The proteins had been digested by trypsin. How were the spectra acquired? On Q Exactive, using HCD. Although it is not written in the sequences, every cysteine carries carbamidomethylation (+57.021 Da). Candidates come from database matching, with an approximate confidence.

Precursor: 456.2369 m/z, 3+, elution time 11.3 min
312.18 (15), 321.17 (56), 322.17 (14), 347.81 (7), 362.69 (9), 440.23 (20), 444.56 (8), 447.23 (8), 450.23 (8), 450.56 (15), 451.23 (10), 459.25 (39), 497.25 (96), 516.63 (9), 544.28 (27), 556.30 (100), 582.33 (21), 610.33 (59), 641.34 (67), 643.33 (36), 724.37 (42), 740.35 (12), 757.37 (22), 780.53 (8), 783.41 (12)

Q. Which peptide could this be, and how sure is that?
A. {"RPADGLNSPFHR": 0.99}

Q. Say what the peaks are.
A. 312.18 (y2+), 322.17 (y5++), 362.69 (b7++), 440.23 (b4+), 450.23 (parent-H2O+++), 450.56 (parent-NH3+++), 459.25 (y3+), 497.25 (b5+), 556.30 (y4+), 610.33 (b6+), 643.33 (y5+), 724.37 (b7+), 740.35 (y6-NH3+), 757.37 (y6+)

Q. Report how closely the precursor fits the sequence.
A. Calculation gives m/z 456.2373, hence an error of -1.0 ppm.

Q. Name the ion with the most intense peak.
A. The peak at m/z 556.30 is the ion y4+, which here means the last 4 residues (PFHR), charge 1+.